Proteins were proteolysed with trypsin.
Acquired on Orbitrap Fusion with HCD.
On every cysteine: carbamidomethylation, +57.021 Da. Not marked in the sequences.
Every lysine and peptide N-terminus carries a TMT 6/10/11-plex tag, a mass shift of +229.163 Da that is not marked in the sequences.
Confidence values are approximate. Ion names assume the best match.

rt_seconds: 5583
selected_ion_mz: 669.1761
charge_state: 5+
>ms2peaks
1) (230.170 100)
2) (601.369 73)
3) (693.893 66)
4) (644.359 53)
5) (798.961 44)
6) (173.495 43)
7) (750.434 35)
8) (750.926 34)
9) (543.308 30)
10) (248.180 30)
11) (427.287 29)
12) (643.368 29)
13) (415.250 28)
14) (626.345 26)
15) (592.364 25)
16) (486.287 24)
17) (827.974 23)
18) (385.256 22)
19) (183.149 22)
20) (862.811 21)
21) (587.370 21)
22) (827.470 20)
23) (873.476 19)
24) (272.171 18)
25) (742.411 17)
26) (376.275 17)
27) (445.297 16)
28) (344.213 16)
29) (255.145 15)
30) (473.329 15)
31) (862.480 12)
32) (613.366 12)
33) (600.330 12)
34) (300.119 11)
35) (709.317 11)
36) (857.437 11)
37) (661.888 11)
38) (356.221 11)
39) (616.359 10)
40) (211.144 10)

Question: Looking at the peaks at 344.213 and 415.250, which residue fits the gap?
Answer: A difference of 71.037 is observed; it matches alanine (A), residue mass 71.037.

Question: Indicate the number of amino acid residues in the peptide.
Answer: 26 residues.

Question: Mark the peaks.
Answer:
272.171,y2 +PR
385.256,y3 +L
613.366,y5 +VE
742.411,y6 +E
857.437,y7 +D
643.368,y9 2+ +AK
693.893,y10 2+ +T
750.434,y11 2+ +I
798.961,y12 2+ +P
827.470,y13 2+ +G
862.480,y20 3+
344.213,b1 +N
415.250,b2 +A
486.287,b3 +A
543.308,b4 +G
644.359,b5 +T
601.369,b8 2+ +ISK
750.926,b11 2+ +PSD
873.476,b14 2+ +STG
255.145,y2-NH3
626.345,b5-H2O
592.364,b8-H2O 2+
616.359,a5
183.149,internal PI-CO
211.144,internal PI
300.119,internal PSD
427.287,internal SK-H2O
445.297,internal SK
230.170,cleaved tag
827.974,y13 2+ iso1
862.811,y20 3+ iso1

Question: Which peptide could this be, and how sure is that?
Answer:
1. NAAGTISKPSDSTGPITAKDEVELPR | 99%

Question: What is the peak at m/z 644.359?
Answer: It is b5 at m/z 644.359: the first 5 residues (NAAGT), charge 1+.

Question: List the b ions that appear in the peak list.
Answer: b1, b2, b3, b4, b5, b8, b11 and b14.

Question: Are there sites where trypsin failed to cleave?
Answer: The count is 1, after K19.

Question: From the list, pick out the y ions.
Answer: y2, y3, y5, y6, y7, y9, y10, y11, y12, y13 and y20.